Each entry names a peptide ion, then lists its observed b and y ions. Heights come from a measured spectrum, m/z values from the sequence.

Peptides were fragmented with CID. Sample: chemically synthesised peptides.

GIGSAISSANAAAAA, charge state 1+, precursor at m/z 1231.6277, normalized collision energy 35
{1142.580, 1000} (b14);
{1071.543, 706} (b13);
{1000.506, 471} (b12);
{929.469, 382} (b11);
{858.432, 147} (b10);
{733.348, 118} (y9);
{744.389, 59} (b9);
{646.315, 44} (y8);
{846.432, 44} (y10);
{673.352, 29} (b8);
{559.283, 15} (y7);
{586.320, 15} (b7)

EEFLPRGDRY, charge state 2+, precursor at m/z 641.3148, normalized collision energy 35
{512.272, 1000} (y8²⁺);
{550.778, 692} (b9²⁺);
{576.793, 615} (y9²⁺);
{944.447, 519} (b8);
{338.182, 461} (y2);
{510.231, 96} (y4);
{406.161, 77} (b3);
{259.092, 58} (b2);
{382.196, 58} (y6²⁺);
{438.738, 58} (y7²⁺);
{763.385, 38} (y6);
{772.399, 38} (b6)

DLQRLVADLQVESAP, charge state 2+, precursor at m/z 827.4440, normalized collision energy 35
{769.912, 1000} (b14²⁺);
{725.430, 258} (b6);
{796.468, 151} (b7);
{713.388, 136} (y13²⁺);
{734.394, 106} (b13²⁺);
{1024.579, 106} (b9);
{1251.706, 91} (b11);
{690.878, 76} (b12²⁺);
{626.362, 61} (b5);
{743.393, 61} (y7);
{1152.637, 61} (b10);
{911.495, 45} (b8);
{357.177, 30} (b3);
{630.309, 30} (y6);
{929.457, 30} (y9);
{1380.748, 30} (b12);
{403.182, 15} (y4);
{1538.817, 15} (b14)

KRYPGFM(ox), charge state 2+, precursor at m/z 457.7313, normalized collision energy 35
{448.267, 1000} (b3);
{749.409, 570} (b6);
{375.208, 560} (b6²⁺);
{786.360, 520} (y6);
{166.053, 330} (y1);
{467.196, 290} (y4);
{393.684, 280} (y6²⁺);
{313.122, 200} (y2);
{630.259, 190} (y5);
{285.203, 140} (b2);
{301.674, 130} (b5²⁺);
{602.341, 130} (b5);
{545.319, 50} (b4);
{370.143, 30} (y3)

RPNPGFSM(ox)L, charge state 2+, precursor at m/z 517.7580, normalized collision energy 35
{452.211, 1000} (b8²⁺);
{669.347, 940} (b6);
{368.204, 925} (b3);
{667.312, 880} (y6);
{366.169, 552} (y3);
{254.161, 507} (b2);
{781.355, 448} (y7);
{756.379, 418} (b7);
{903.414, 373} (b8);
{279.137, 239} (y2);
{378.693, 75} (b7²⁺);
{233.132, 45} (b4²⁺);
{335.177, 30} (b6²⁺);
{465.257, 30} (b4);
{522.278, 30} (b5);
{570.259, 30} (y5)